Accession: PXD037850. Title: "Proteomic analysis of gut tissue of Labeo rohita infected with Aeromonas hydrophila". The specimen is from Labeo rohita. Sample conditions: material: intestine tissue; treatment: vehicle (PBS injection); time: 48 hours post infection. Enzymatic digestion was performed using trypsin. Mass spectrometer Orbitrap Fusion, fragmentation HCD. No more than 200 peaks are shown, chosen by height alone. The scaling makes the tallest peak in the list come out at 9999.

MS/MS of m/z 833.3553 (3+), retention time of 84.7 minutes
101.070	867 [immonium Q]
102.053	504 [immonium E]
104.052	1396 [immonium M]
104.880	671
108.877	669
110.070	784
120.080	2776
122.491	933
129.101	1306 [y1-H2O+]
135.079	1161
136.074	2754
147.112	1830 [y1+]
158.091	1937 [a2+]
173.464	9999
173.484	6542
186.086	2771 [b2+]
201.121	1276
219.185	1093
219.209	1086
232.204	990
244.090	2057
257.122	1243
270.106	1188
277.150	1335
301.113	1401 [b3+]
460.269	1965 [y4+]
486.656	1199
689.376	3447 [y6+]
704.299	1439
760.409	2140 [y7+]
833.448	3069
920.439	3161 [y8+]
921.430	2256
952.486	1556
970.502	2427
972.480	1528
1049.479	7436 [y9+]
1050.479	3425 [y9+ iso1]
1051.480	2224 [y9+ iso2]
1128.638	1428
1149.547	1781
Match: NADMSEEMQQDAVEC[Carbamidomethyl]ATQALEK
Probability: 0.90
PTMs: carbamidomethylation on C15; Molecular formula: C98H160N28O42S3; Theoretical neutral mass: 2497.0407 Da; Precursor error: +1.3 ppm; Stretches of unproven order: N1-A2, M4-V13, T17-Q18, A19-E21